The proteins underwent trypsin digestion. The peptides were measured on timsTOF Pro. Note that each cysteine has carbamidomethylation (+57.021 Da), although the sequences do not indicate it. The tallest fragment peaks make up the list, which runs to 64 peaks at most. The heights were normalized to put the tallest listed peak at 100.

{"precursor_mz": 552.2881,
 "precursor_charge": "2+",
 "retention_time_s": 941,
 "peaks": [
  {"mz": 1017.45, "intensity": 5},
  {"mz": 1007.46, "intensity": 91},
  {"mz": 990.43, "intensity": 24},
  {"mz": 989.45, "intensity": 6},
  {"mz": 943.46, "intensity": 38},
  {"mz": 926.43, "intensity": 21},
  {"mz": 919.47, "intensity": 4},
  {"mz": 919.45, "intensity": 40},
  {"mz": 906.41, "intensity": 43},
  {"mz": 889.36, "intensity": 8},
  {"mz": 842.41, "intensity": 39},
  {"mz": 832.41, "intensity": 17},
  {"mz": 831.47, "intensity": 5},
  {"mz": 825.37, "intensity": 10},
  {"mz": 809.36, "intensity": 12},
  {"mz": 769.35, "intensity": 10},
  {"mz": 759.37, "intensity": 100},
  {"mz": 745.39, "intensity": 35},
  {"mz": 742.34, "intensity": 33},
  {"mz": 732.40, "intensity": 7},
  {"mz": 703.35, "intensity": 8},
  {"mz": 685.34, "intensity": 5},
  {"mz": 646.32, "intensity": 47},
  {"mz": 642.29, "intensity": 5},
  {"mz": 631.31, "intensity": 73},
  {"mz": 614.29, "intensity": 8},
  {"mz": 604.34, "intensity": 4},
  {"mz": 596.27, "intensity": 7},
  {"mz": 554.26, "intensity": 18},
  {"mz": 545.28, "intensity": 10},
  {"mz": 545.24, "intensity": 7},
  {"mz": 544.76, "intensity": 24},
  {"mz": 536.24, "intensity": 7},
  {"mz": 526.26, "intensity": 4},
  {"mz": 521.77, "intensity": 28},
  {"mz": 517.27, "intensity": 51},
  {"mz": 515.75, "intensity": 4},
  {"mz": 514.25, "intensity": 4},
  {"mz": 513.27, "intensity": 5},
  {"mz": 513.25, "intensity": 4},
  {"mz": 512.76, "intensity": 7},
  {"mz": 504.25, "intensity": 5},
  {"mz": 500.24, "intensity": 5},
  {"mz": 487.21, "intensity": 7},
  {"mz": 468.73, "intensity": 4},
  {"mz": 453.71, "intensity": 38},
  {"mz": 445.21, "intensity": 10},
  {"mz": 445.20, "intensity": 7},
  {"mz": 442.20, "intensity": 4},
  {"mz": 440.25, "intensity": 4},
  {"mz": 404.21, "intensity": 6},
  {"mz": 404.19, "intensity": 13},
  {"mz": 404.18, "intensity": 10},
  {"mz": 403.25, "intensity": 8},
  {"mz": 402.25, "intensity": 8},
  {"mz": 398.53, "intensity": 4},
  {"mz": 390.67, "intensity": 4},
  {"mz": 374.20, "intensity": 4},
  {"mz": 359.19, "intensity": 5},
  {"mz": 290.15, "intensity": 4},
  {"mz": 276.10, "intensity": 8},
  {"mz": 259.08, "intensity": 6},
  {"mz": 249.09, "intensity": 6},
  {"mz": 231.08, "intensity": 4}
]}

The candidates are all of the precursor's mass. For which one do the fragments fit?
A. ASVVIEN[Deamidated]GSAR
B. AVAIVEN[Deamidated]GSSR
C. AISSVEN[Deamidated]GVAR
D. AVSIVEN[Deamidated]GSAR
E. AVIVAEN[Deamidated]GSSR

C, peptide AISSVEN[Deamidated]GVAR.

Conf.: very likely
Labelled peaks:
ion	m/z
b4	359.19
b5-H2O	440.25
y5-NH3	500.24
y5	517.27
y6	646.32
y7	745.39
y8	832.41
y9	919.45